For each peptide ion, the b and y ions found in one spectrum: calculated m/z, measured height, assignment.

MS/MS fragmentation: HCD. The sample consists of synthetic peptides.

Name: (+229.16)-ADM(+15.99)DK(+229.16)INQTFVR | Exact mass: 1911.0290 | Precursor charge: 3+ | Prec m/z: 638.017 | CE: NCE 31
m/z,norm. int.,label
617.877,1.000,y8++
175.119,0.500,y1
416.234,0.375,b2
678.297,0.250,b4
748.908,0.250,y10++
819.932,0.250,b10++
869.466,0.250,b11++
746.398,0.125,b9++

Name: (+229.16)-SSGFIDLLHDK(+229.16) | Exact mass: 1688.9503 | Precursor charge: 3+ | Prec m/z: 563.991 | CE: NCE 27
m/z,norm. int.,label
314.684,1.000,y3++
628.362,0.714,y3
491.303,0.428,y2
836.435,0.428,b6
371.226,0.286,y4++
376.276,0.286,y1
427.768,0.286,y5++
600.335,0.286,b9++
949.519,0.286,b7
1062.603,0.286,b8
608.324,0.143,b4

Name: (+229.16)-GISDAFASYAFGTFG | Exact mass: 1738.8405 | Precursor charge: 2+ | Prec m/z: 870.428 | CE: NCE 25
m/z,norm. int.,label
1212.610,1.000,b10
891.477,0.452,b7
978.509,0.435,b8
820.440,0.355,b6
223.108,0.339,y2
1141.573,0.322,b9
1359.678,0.274,b11
528.245,0.210,y5
1416.700,0.113,b12
602.335,0.081,b4
673.372,0.081,b5

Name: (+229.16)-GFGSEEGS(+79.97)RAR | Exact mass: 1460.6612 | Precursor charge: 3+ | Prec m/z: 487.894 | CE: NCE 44
m/z,norm. int.,label
175.119,1.000,y1
491.282,0.510,b3
578.314,0.400,b4
434.260,0.290,b2
287.192,0.280,b1
246.156,0.240,y2
707.356,0.200,b5
201.632,0.040,y3++

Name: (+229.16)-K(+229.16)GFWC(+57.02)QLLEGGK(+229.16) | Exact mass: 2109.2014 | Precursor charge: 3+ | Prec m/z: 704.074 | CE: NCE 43
m/z,norm. int.,label
619.361,1.000,y4
490.319,0.760,y3
633.347,0.590,b6++
569.318,0.460,b5++
732.445,0.330,y5
396.263,0.300,b3++
489.302,0.270,b4++
433.297,0.190,y2
376.276,0.180,y1
587.428,0.110,b1
689.889,0.110,b7++
791.518,0.100,b3
322.728,0.090,b2++
845.529,0.090,y6
644.450,0.060,b2
977.597,0.060,b4
294.218,0.050,b1++
1137.628,0.030,b5
1265.687,0.030,b6
973.588,0.020,y7
1133.619,0.020,y8
217.152,0.010,y2++
746.431,0.010,b8++

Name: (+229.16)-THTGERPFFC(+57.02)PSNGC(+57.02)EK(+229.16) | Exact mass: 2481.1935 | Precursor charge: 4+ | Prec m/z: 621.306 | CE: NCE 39
m/z,norm. int.,label
505.318,1.000,y2
376.276,0.970,y1
731.859,0.810,b10++
651.843,0.730,b9++
722.370,0.400,y4
578.309,0.330,b8++
665.349,0.270,y3
836.413,0.200,y5
456.248,0.130,b6++
823.901,0.130,b12++
880.922,0.130,b13++
434.898,0.110,b9+++
468.277,0.090,b2
331.218,0.080,b1
333.178,0.080,y3++
909.433,0.080,b14++
385.875,0.050,b8+++
488.241,0.050,b10+++
606.625,0.050,b14+++
755.389,0.040,b5
923.445,0.040,y6
285.166,0.030,b3++
234.642,0.020,b2++

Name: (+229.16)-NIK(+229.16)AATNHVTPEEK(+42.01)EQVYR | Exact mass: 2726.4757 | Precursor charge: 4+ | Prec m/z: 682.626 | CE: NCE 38
m/z,norm. int.,label
586.364,1.000,b7++
654.893,0.270,b8++
1219.595,0.190,y9
436.931,0.180,b8+++
529.342,0.120,b6++
610.301,0.080,y9++
503.637,0.070,b10+++
1320.643,0.070,y10
175.119,0.060,y1
478.818,0.060,b5++
993.500,0.060,y7
565.309,0.050,y4
864.457,0.050,y6
338.182,0.040,y2
694.352,0.040,y5
704.427,0.040,b9++
1122.543,0.040,y8
443.300,0.030,b4++
754.951,0.030,b10++
407.781,0.020,b3++
469.954,0.020,b9+++
1171.720,0.020,b7
344.213,0.010,b1

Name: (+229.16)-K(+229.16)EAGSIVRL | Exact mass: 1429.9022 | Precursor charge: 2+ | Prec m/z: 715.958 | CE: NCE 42
m/z,norm. int.,label
715.446,1.000,y7
716.471,0.960,b2
466.284,0.240,b5++
522.826,0.200,b6++
572.361,0.130,b7++
650.411,0.090,b8++
931.561,0.080,b5
844.489,0.060,y8
587.428,0.050,b1
1044.645,0.040,b6
288.203,0.030,y2
422.768,0.030,b4++
644.409,0.030,y6
387.271,0.020,y3
787.508,0.020,b3

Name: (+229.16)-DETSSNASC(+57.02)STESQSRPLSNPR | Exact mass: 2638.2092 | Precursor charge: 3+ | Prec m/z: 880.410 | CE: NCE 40
m/z,norm. int.,label
683.383,1.000,y6
272.172,0.540,y2
345.197,0.530,b1
863.394,0.530,b6
571.307,0.440,y10++
474.240,0.430,b2
749.352,0.350,b5
575.287,0.340,b3
662.319,0.330,b4
934.432,0.330,b7
175.119,0.280,y1
1148.017,0.260,y21++
1021.464,0.210,b8
1083.496,0.200,y20++
473.247,0.190,y4
1184.530,0.160,b20++
1083.992,0.140,b18++
1032.972,0.130,y19++
978.924,0.120,b16++
853.400,0.110,y15++
888.918,0.110,y16++
945.940,0.110,y17++
1233.056,0.100,b21++
386.215,0.090,y3
463.762,0.090,y8++
989.456,0.090,y18++
586.331,0.080,y5
729.868,0.080,y13++
1181.494,0.080,b9
635.829,0.060,y11++
686.352,0.060,y12++
527.791,0.050,y9++
1127.508,0.050,b19++
1369.574,0.040,b11
809.884,0.030,y14++

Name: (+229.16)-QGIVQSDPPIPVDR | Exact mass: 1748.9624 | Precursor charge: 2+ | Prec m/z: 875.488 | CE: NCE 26
m/z,norm. int.,label
793.457,1.000,y7
957.520,0.890,b7
175.119,0.050,y1
528.334,0.040,b3
358.229,0.030,b1
486.267,0.030,y4
627.403,0.030,b4
842.493,0.030,b6
755.461,0.020,b5
1123.574,0.020,y10
1222.643,0.020,y11
1264.710,0.020,b10
1575.858,0.020,b13
1392.748,0.010,y13

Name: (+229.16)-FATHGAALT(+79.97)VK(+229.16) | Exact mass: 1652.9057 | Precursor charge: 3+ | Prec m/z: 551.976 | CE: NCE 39
m/z,norm. int.,label
372.206,1.000,b5++
407.724,0.640,b6++
376.276,0.410,y1
343.695,0.380,b4++
443.243,0.340,b7++
549.323,0.340,b3
475.344,0.230,y2
448.276,0.100,b2
686.382,0.050,b4
377.239,0.020,b1
499.785,0.020,b8++
743.404,0.020,b5
885.478,0.020,b7
656.358,0.010,y3